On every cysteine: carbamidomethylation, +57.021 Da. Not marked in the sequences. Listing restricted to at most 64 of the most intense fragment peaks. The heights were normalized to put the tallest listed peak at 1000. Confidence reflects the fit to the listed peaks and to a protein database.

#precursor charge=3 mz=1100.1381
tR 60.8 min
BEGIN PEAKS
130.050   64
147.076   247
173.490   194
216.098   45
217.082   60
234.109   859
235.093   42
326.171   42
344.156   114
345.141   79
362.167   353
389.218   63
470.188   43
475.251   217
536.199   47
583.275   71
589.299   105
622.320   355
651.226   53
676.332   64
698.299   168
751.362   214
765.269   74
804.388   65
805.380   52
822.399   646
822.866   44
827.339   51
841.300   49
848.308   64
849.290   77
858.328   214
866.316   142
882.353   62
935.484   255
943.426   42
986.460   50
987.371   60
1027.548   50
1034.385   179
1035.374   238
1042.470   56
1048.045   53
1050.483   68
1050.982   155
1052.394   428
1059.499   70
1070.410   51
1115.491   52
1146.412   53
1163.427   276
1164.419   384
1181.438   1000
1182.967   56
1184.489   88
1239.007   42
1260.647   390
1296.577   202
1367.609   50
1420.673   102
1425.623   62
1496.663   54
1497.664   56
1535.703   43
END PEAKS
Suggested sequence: GFSDEDNTWEPEENLDCPDLIAEFLQSQ - near certain, 99%
Calculated monoisotopic mass: 3297.3932 Da | Matched intensity: 77% | Backbone bonds with an ion: 17 of 27 | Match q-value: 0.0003 | Taxon: Homo sapiens | Measured neutral mass: 3297.392 Da
Fragment assignments:
130.050,y1-NH3
147.076,y1
216.098,y2-H2O
217.082,y2-NH3
234.109,y2
326.171,internal PDL
344.156,y3-H2O
345.141,y3-NH3
362.167,y3
389.218,internal FLQ
470.188,internal PEEN
475.251,y4
536.199,b5
583.275,internal PEENL
622.320,y5
651.226,b6
698.299,internal PEENLD
751.362,y6
765.269,b7
804.388,y7-H2O
805.380,y7-NH3
822.399,y7
848.308,b8-H2O
849.290,b8-NH3
866.316,b8
935.484,y8
1034.385,b9-H2O
1035.374,b9-NH3
1052.394,b9
1163.427,b10-H2O
1164.419,b10-NH3
1181.438,b10
1260.647,y11
1420.673,y12
1535.703,y13

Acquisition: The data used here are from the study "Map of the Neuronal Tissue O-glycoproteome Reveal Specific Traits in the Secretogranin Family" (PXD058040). The sample under study is from Homo sapiens. Experimental condition: strain: SH-SY5Y; material: conditioned culture medium (secretome); genotype: wild type; medium: serum-free RPMI. The protein sample was treated with trypsin for digestion. For these measurements the instrument was Orbitrap Fusion and fragmentation was done by HCD.